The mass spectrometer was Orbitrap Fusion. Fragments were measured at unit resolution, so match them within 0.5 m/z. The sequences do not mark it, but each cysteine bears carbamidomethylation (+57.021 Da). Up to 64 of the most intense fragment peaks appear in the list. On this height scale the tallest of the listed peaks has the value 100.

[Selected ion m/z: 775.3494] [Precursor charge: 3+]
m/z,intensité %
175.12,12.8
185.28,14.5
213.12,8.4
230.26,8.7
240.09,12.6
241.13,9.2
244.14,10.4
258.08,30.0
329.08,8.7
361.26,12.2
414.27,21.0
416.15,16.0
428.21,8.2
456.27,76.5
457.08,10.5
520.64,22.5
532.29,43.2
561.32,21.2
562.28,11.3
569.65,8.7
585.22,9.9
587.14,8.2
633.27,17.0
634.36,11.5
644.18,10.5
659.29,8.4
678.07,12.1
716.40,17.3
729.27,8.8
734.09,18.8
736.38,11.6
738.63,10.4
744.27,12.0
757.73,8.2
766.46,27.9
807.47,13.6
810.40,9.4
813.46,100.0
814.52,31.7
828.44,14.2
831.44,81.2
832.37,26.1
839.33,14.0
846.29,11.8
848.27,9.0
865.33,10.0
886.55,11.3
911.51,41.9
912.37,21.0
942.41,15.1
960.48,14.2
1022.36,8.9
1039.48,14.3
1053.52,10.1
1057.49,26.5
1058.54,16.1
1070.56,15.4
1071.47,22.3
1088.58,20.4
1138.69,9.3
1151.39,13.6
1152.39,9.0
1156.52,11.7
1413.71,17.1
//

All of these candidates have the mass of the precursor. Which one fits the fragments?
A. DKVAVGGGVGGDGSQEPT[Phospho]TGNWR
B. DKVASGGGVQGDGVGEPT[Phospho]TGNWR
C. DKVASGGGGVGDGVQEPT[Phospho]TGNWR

Choose C, DKVASGGGGVGDGVQEPT[Phospho]TGNWR.

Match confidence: 0.85
Other possibilities: DKVASGGGGVGDGVQEPTT[Phospho]GNWR (confidence 0.10)
Interpreted peaks under the best match: 175.12 y1 | 244.14 b2 | 361.26 y2 | 414.27 b4 | 456.27 y7(2+) | 532.29 y4 | 633.27 y5 | 716.40 y6-98 | 729.27 b9 | 810.40 b10-18 | 813.46 y7-98 | 814.52 y7-98 13C | 828.44 b10 | 911.51 y7 | 942.41 y8-98 or y20-98(2+) | 1039.48 b13-18 | 1057.49 b13 | 1058.54 b13 13C | 1070.56 y9-98 | 1156.52 b14 | 1413.71 b16